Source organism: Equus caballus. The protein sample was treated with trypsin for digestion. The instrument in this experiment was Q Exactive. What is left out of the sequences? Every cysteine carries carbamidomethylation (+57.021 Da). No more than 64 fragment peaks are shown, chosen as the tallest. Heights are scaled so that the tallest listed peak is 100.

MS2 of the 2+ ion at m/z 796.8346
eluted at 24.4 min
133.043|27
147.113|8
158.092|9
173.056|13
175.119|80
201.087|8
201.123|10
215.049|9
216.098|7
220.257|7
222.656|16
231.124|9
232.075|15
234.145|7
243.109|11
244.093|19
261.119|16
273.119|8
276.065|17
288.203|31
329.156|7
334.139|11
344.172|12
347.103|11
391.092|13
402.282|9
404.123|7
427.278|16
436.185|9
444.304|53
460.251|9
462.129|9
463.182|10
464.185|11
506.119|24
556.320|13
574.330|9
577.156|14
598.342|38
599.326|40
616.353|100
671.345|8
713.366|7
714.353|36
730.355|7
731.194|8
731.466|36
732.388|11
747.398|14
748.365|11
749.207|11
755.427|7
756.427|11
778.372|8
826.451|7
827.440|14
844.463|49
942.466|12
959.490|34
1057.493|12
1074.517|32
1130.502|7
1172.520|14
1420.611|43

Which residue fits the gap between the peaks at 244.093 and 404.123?
Spacing 160.030 -> cysteine (C) with carbamidomethylation, residue mass 160.031.

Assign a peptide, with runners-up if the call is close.
GDACDDDIDGDRIR, 0.99

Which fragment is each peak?
| m/z | ion |
|---|---|
| 616.35 | y_5 |
| 175.12 | y_1 |
| 444.30 | y_3 |
| 844.46 | y_7 |
| 1420.61 | y_12 |
| 599.33 | y_5-NH3 |
| 598.34 | y_5-H2O |
| 714.35 | y_6-NH3 |
| 959.49 | y_8 |
| 1074.52 | y_9 |
| 288.20 | y_2 |
| 133.04 | C(cam) immonium |
| 506.12 | int. CDDD |
| 244.09 | b_3 |
| 276.07 | int. CD |
| 427.28 | y_3-NH3 |
| 232.08 | int. AC |
| 1172.52 | y_10-NH3 |
| 827.44 | y_7-NH3 |
| 173.06 | b_2 |
| 391.09 | int. CDD |
| 942.47 | y_8-NH3 |
| 1057.49 | y_9-NH3 |
| 347.10 | int. DAC |
| 749.21 | b_7 |
| 462.13 | int. DACD |
| 158.09 | y_1-NH3 |
| 731.19 | b_7-H2O |
| 216.10 | a_3 |
| 404.12 | b_4 |
| 826.45 | y_7-H2O |
| 329.16 | int. GDR |
| 713.37 | y_6-H2O |